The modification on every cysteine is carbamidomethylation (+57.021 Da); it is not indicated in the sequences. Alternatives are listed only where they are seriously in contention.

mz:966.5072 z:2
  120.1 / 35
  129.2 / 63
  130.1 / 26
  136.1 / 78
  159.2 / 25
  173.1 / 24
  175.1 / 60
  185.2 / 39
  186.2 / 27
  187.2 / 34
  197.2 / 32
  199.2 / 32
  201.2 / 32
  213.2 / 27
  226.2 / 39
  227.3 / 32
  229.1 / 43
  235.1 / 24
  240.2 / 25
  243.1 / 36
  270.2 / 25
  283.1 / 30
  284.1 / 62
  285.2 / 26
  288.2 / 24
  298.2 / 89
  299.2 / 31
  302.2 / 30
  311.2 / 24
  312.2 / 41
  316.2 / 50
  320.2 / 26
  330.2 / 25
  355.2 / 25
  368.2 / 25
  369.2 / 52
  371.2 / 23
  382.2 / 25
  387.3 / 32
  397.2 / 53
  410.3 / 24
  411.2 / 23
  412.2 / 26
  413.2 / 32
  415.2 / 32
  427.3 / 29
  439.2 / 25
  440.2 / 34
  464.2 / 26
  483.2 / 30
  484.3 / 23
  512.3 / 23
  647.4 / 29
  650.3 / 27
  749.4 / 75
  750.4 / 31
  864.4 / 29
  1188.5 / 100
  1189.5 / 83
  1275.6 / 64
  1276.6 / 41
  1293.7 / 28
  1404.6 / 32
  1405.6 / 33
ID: LDSVIESPQVDVSVAAFR (prob. 0.99)
Modified residues: none | Chemical formula: C85H138N22O29 | Calculated monoisotopic mass: 1931.0000 Da | Bonds covered: 11 of 17 | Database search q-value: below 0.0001 | Observed mass: 1931.000 Da
Matched peaks:
imm. F: 120.1
y(1): 175.1
a(2): 201.2
b(2): 229.1
a(3): 288.2
b(3)-H2O: 298.2
b(3): 316.2
b(4)-H2O: 397.2
b(4): 415.2
y(4): 464.2
y(6): 650.3
y(7): 749.4
y(7) M+1: 750.4
y(8): 864.4
y(11): 1188.5
y(11) M+1: 1189.5
y(12): 1275.6
y(12) M+1: 1276.6
y(13): 1404.6
y(13) M+1: 1405.6

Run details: Organism(s): Escherichia coli. Recorded for this sample: material: cell pellet; medium: Mueller-Hinton II broth; time: overnight culture. For digestion, trypsin was used. The fragmentation method was HCD, and the measurements were made on Orbitrap Fusion Lumos. Fragment masses are of low resolution, good to about 0.5 m/z.